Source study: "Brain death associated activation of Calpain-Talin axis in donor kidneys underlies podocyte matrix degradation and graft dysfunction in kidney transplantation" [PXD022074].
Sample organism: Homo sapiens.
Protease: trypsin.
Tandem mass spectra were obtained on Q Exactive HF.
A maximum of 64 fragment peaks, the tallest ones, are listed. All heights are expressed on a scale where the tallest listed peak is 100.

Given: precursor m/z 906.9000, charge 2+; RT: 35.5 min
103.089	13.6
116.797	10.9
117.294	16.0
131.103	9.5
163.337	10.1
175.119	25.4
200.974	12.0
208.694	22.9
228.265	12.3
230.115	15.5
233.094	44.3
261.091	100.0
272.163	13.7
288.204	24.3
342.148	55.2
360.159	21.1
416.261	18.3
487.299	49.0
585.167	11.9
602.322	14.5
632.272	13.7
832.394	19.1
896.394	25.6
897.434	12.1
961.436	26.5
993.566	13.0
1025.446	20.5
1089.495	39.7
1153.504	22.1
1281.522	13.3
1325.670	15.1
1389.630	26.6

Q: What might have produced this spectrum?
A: EMVATQQEM[Oxidation]M[Oxidation]DAQLR, probability 0.99

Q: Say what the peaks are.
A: 175.119 is y1 | 288.204 is y2 | 416.261 is y3 | 487.299 is y4 | 602.322 is y5 | 896.394 is y7 | 1025.446 is y8 | 1153.504 is y9 | 261.091 is b2 | 360.159 is b3 | 832.394 is y7-64 | 961.436 is y8-64 | 1089.495 is y9-64 | 632.272 is y10-18(2+) | 342.148 is b3-18 | 233.094 is a2 | 230.115 is internal TQ | 272.163 is internal VAT

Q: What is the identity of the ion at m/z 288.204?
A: The identity of the m/z 288.204 peak is y2: the last 2 residues (LR), charge 1+.

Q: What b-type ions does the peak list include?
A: b2 and b3.